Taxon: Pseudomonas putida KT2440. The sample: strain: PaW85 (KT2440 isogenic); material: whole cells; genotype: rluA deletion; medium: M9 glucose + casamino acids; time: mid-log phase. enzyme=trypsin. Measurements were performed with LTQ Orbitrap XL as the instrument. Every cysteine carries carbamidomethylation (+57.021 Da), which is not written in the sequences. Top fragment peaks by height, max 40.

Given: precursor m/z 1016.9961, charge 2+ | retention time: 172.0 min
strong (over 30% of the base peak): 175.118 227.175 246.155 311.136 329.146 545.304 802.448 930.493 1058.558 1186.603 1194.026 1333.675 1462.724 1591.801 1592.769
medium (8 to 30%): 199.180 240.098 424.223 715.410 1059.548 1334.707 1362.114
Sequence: EQALEEFQQQSGLGEALR
Conf.: very high, 99%
Lower-ranked matches: nothing close
PTMs: none | Elemental formula: C86H137N25O32 | Theoretical neutral mass: 2031.9861 Da | Bond coverage: 10 of 17 | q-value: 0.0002 | Observed mass: 2031.978 Da | Residues whose order the peaks leave open: E1-A3, L4-E5, G12-L13, G14-L17
Interpreted peaks: {"y1": 175.118, "b2-H2O": 240.098, "b3-H2O": 311.136, "b3": 329.146, "b4-H2O": 424.223, "y5": 545.304, "y7": 715.410, "y8": 802.448, "y9": 930.493, "y10": 1058.558, "y11": 1186.603, "y12": 1333.675, "y13": 1462.724}